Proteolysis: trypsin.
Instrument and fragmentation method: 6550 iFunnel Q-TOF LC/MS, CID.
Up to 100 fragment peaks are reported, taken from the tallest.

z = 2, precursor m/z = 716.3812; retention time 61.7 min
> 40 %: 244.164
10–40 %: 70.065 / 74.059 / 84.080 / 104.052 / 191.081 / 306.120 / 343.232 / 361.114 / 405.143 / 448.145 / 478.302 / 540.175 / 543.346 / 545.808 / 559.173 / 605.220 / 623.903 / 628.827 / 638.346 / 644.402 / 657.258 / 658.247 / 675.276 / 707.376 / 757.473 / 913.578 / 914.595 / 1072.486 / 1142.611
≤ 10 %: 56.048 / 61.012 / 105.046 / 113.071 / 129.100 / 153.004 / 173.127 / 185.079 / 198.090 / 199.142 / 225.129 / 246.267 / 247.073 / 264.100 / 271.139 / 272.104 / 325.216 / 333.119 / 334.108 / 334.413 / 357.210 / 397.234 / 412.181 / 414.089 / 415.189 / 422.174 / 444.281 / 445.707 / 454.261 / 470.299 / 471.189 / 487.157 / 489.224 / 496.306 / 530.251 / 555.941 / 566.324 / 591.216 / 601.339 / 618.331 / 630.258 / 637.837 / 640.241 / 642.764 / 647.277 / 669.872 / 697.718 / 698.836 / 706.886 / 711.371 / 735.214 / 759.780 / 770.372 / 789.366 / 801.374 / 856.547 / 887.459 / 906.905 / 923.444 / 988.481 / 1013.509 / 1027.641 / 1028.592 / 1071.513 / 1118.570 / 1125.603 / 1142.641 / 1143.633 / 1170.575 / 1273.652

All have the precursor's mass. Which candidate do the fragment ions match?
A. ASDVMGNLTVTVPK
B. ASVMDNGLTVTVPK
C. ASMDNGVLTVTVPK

ASMDNGVLTVTVPK, listed as C.

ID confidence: 0.99
Annotated peaks:
- Imm-P, 70.07
- Imm-T, 74.06
- Imm-K-NH3, 84.08
- Imm-M, 104.05
- y1-H2O, 129.10
- y2, 244.16
- internal MD, 247.07
- internal NGV, 271.14
- b3-H2O, 272.10
- internal SMD, 334.11
- y3, 343.23
- internal MDN, 361.11
- b4, 405.14
- y4, 444.28
- y5, 543.35
- b6-NH3, 559.17
- y12-NH3++, 628.83
- y6, 644.40
- a7, 647.28
- b7-H2O, 657.26
- b7-NH3, 658.25
- b7, 675.28
- precursor-H2O++, 707.38
- y7, 757.47
- y8, 856.55
- y9, 913.58
- b10, 988.48
- b11-H2O, 1071.51
- b11-NH3, 1072.49
- y11-NH3, 1125.60
- y11, 1142.64
- b12-H2O, 1170.58